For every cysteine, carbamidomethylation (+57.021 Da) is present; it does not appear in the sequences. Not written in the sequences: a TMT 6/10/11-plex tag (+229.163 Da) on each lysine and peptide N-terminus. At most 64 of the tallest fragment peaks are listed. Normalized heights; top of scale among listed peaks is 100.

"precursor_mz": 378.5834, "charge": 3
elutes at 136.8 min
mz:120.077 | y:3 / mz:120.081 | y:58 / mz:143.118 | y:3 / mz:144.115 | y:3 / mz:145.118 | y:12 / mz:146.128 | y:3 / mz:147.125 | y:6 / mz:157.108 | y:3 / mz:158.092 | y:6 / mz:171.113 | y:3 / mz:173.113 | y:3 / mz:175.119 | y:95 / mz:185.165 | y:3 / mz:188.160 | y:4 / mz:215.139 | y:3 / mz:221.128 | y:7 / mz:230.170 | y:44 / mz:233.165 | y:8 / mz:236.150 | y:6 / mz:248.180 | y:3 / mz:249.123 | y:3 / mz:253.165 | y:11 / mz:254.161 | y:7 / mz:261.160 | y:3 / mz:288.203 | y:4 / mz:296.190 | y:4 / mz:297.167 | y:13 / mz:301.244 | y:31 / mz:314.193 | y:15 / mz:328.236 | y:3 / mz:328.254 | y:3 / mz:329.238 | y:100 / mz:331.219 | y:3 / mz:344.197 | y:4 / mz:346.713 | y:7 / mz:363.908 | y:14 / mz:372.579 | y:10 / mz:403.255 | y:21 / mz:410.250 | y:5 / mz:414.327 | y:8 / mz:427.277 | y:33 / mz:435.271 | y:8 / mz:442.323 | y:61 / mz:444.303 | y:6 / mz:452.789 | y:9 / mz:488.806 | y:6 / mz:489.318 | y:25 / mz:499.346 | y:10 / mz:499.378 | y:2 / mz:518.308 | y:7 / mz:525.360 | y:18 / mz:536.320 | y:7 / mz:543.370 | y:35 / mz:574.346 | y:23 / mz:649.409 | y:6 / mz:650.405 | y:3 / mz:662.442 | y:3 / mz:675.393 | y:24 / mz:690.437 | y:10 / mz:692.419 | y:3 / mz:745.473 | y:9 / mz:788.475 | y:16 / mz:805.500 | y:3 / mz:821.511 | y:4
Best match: VLTFLRR (confidence 99%)
Mods: only the fixed ones; Molecular formula: C50[13C]4H93N14[15N]O11; Theoretical neutral mass: 1132.7284 Da; Share of listed intensity explained: 77%; Bonds covered: 6 of 6; Species: Homo sapiens; Observed mass: 1132.728 Da
Ion assignments: 175.12: y1 +R, 331.22: y2 +R, 444.30: y3 +L, 296.19: y4^2+ +F, 692.42: y5 +T, 346.71: y5^2+, 805.50: y6 +L, 403.26: y6^2+, 329.24: b1 +V, 442.32: b2 +L, 543.37: b3 +T, 690.44: b4 +F, 157.11: y1-H2O, 158.09: y1-NH3, 314.19: y2-NH3, 427.28: y3-NH3, 574.35: y4-NH3, 675.39: y5-NH3, 788.48: y6-NH3, 525.36: b3-H2O, 301.24: a1, 414.33: a2, 662.44: a4, 372.58: precursor-H2O^3+, 215.14: int LT, 221.13: int TF-CO, 233.17: int FL-CO, 249.12: int TF, 261.16: int FL, 518.31: int TFLR, 120.08: immonium F, 230.17: tag ion

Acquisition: The sample under study is from Homo sapiens. Recorded for this sample: material: lung tissue; clinical group: never-smoker lung adenocarcinoma without EGFR or ALK alteration; extract: tryptic peptides, high-pH reversed-phase fraction, global proteome; fraction: 8. Protease for the digest: trypsin. Tandem mass spectra were obtained on Q Exactive by means of HCD fragmentation.